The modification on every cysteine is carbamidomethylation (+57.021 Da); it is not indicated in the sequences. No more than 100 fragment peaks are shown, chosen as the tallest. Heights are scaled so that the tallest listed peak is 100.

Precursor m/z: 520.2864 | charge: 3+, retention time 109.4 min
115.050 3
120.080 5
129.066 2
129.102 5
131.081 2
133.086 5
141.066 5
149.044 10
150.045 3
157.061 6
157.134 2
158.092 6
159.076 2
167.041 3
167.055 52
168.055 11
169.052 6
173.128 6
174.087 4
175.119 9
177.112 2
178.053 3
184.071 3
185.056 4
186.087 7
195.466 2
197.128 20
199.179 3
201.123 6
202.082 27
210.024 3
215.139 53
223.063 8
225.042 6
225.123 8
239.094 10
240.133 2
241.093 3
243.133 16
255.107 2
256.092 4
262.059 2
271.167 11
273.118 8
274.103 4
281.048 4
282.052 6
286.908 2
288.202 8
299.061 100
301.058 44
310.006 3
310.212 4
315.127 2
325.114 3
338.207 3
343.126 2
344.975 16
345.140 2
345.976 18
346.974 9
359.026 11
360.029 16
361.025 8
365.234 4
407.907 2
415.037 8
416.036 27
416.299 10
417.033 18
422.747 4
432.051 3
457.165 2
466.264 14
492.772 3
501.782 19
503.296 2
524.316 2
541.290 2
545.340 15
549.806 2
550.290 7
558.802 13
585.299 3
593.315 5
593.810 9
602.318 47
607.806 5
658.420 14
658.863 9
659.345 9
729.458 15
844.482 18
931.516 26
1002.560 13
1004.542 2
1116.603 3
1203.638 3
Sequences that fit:
1) ELISNASDALEKLR - 99%
Precursor error: +0.7 ppm
Explained intensity: 39%
Cleavages seen: 12 of 13
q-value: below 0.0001
Order taken from the database: E1-L2
Annotated peaks: y1 +R at 175.119 | y2 +L at 288.202 | y3 +K at 416.299 | y4 +E at 545.340 | y5 +L at 658.420 | y6 +A at 729.458 | y6++ at 365.234 | y7 +D at 844.482 | y7++ at 422.747 | y8 +S at 931.516 | y8++ at 466.264 | y9 +A at 1002.560 | y9++ at 501.782 | y10 +N at 1116.603 | y10++ at 558.802 | y11 +S at 1203.638 | y11++ at 602.318 | y12++ +I at 658.863 | b2 +EL at 243.133 | y1-NH3 at 158.092 | y9-H2O++ at 492.772 | y10-H2O++ at 549.806 | y10-NH3++ at 550.290 | y11-H2O++ at 593.315 | y11-NH3++ at 593.810 | b2-H2O at 225.123 | b3-H2O at 338.207 | a2 at 215.139 | int(SNA-H2O) at 255.107 | int(ASD-H2O) at 256.092 | int(SNA) at 273.118 | int(ASD) at 274.103 | int(ASDA) at 345.140

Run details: The study covers Homo sapiens and Mus musculus. For digestion, trypsin was used. Run on Q Exactive.